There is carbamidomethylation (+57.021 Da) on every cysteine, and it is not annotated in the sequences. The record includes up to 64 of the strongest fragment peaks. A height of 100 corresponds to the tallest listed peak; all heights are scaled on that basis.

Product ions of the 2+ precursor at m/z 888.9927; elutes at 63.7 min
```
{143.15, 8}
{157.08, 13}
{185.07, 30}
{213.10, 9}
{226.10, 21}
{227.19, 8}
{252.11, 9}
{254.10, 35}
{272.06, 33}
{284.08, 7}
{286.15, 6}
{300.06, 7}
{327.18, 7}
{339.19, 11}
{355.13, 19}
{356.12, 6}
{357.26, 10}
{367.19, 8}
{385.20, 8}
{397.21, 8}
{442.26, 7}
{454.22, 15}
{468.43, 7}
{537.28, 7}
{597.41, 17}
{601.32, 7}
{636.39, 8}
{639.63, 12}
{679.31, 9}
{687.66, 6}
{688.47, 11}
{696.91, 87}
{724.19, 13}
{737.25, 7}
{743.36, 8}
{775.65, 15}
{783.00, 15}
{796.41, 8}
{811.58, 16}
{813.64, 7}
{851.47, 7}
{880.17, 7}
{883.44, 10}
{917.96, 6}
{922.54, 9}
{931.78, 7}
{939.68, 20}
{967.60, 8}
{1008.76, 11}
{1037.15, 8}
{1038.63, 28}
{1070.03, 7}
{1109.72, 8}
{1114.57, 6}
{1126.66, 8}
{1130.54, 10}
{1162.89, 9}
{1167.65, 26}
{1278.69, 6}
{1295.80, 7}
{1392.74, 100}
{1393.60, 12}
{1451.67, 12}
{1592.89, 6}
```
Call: IASLPQEVQDVSLLEK[+8.0142]
Confidence: confident, 99%
Intensity explained: 60%
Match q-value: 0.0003
Source protein: Regulation of nuclear pre-mRNA domain-containing protein 1B (RPRD1B, Q9NQG5)
Organism: Homo sapiens
Neutral mass: 1775.971 Da
Order taken from the database: I1-A2, D10-V11, S12-L13, E15-K16
Peak identities: y12+ 1392.74 | y12++ 696.91 | b3-H2O+ 254.10 | b3+ 272.06 | b2+ 185.07 | y9+ 1038.63 | y10+ 1167.65 | y8+ 939.68 | y5+ 597.41 | y7+ 811.58 | a5+ 454.22 | a2+ 157.08 | y11-H2O++ 639.63 | y12+ isotope 1393.60 | a4+ 357.26 | y6-NH3+ 679.31 | y8-NH3+ 922.54 | b4-H2O+ 367.19 | y3+ 397.21 | b4+ 385.20 | y2+ 284.08 | p-H2O++ 880.17 | y11+ 1295.80 | y14+ 1592.89 | y11-NH3+ 1278.69

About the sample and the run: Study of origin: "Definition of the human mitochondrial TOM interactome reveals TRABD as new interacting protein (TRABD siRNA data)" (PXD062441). Taxon: Homo sapiens. The proteins had been digested by trypsin. Mass spectrometer: Orbitrap Ascend. Fragmentation method: HCD. Fragment tolerance: 0.5 m/z.